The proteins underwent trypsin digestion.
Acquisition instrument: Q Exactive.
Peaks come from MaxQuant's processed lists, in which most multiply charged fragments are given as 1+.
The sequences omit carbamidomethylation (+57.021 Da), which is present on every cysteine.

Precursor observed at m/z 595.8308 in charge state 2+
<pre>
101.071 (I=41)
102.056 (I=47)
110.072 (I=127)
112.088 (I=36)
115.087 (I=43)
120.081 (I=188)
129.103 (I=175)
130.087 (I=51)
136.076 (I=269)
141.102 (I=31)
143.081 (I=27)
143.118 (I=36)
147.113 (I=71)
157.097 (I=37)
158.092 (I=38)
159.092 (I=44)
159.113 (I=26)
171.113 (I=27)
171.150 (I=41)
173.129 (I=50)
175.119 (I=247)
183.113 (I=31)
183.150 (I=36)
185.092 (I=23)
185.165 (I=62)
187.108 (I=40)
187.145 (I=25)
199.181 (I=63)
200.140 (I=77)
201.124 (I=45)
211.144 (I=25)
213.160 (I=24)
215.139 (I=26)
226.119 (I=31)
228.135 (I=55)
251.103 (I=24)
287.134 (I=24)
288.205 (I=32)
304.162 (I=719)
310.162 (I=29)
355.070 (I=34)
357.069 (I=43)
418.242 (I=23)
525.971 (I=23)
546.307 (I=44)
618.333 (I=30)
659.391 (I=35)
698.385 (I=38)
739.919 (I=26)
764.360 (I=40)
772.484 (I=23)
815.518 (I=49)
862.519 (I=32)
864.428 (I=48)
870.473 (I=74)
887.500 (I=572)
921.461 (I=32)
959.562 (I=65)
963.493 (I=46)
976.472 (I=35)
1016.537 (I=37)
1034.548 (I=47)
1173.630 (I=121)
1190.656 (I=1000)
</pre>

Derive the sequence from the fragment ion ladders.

Converting the precursor at m/z 595.8308 (2+) to neutral mass gives 1189.647 Da.

Starting from water plus a proton (19.018), the y series reads from the C-terminus:
y1 175.119: +156.101 = R
y2 304.162: +129.043 = E
y 921.461: +617.299 = a gap (residues unknown)
y 1034.548: +113.087 = L/I
MH+ - last y ion: 156.11 = R

Here is the b series, read from the N-terminus and starting from a proton (1.007):
b 546.307: +545.300 = a gap (residues unknown)
b 659.391: +113.084 = L/I
b 772.484: +113.093 = L/I
b 887.500: +115.016 = D
b 1016.537: +129.037 = E
Delta mass, final b ion to full peptide (MH+ minus water): 156.11 = R

The complement of y 921.461 lies 276.11 from b 546.307: a gap (could be E + F, in either order)

Result: RL[gap 276.11]LLDER, incomplete where a mass is shown. Read L as L or I.

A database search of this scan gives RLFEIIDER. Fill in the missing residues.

- FE: calculated 276.111, observed 276.11
Total: 1189.646 Da calculated, 1189.647 Da from the precursor.

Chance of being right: 0.99
Fragment matches: y1 (175.12), y2 (304.16), y7 (921.46), y8 (1034.55), b4 (546.31), b5 (659.39), b6 (772.48), b7 (887.50), b8 (1016.54), y1-NH3 (158.09), y2-NH3 (287.13), b7-NH3 (870.47), parent (1190.66), immonium E (102.06), immonium R-NH3 (112.09), immonium F (120.08)